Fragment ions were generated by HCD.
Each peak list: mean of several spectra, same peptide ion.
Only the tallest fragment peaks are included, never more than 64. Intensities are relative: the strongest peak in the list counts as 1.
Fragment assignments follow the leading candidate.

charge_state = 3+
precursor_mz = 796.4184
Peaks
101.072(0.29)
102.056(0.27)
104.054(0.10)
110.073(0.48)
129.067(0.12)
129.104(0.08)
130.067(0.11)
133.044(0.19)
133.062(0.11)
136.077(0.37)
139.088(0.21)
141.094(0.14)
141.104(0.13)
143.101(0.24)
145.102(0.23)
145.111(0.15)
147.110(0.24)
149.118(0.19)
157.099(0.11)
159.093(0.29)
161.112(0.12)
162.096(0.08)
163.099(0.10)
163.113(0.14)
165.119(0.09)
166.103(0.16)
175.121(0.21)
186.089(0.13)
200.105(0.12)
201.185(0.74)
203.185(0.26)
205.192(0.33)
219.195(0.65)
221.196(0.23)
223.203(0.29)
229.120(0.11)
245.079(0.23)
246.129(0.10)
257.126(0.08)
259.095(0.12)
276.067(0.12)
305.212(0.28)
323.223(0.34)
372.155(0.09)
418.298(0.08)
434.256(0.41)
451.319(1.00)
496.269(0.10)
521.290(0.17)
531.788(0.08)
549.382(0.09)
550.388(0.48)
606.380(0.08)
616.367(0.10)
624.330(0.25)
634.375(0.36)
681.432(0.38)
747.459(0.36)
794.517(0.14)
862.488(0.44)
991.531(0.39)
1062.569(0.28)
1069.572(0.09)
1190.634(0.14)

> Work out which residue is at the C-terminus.
Lysine, K.

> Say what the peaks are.
101.07 (Q immonium); 102.06 (E immonium); 104.05 (M immonium); 133.04 (C(cam) immonium); 257.13 (internal-AQG); 305.21 (whole tag); 372.16 (internal-QGAD); 434.26 (b1); 451.32 (y1); 521.29 (b2); 550.39 (y2); 606.38 (a3); 616.37 (b3-H2O); 634.38 (b3); 681.43 (y3); 747.46 (b4); 794.52 (y4); 862.49 (b5); 991.53 (b6); 1062.57 (b7); 1069.57 (y6); 1190.63 (b8)

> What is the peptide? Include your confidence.
(+304.21)-ESLLDEAQGADC(+57.02)LMVK(+304.21)
Assignment confidence: confident, 99%